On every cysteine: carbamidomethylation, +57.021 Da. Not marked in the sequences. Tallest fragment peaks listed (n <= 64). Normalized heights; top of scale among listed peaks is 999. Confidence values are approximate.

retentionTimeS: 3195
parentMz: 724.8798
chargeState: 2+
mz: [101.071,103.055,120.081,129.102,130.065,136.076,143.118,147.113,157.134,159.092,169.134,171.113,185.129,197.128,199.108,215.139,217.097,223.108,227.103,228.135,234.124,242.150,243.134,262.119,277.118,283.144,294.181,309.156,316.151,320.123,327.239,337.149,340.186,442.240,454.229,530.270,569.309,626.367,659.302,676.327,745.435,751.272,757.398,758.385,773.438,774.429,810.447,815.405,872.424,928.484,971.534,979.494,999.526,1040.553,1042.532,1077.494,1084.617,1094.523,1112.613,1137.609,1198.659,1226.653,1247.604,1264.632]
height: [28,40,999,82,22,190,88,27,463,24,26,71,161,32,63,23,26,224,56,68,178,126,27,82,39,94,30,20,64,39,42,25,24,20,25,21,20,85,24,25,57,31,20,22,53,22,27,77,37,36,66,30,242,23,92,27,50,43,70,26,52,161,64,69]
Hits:
* ALGIDRFPELNFG, probability 99%
Mods: none | Elemental formula: C67H101N17O19 | Theoretical neutral mass: 1447.7460 Da | Matched intensity: 76% | Precursor neutral mass: 1447.745 Da | Termini: one end was not made by the enzyme | Residues the ladder does not order: A1-L2, P8-E9, F12-G13
Marked peaks: 120.081 immonium F | 143.118 internal LG-CO | 157.134 a2+ | 171.113 internal LG | 185.129 b2+ | 199.108 internal PE-CO | 215.139 internal EL-CO | 223.108 y2+ | 227.103 internal PE | 228.135 internal LN | 234.124 internal NF-CO | 242.150 b3+ | 243.134 internal EL | 262.119 internal NF | 320.123 y3-NH3+ | 337.149 y3+ | 340.186 internal PEL | 442.240 internal GIDR | 454.229 internal PELN | 530.270 internal RFPE | 626.367 b6+ | 659.302 y6-NH3+ | 676.327 y6+ | 745.435 a7+ | 773.438 b7+ | 971.534 a9+ | 979.494 y8+ | 999.526 b9+ | 1077.494 y9-NH3+ | 1084.617 a10+ | 1094.523 y9+ | 1112.613 b10+ | 1198.659 a11+ | 1226.653 b11+ | 1247.604 y11-NH3+ | 1264.632 y11+

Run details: Sample from Macrostomum lignano. The proteins were cleaved with trypsin. How were the spectra acquired? On Q Exactive, using HCD.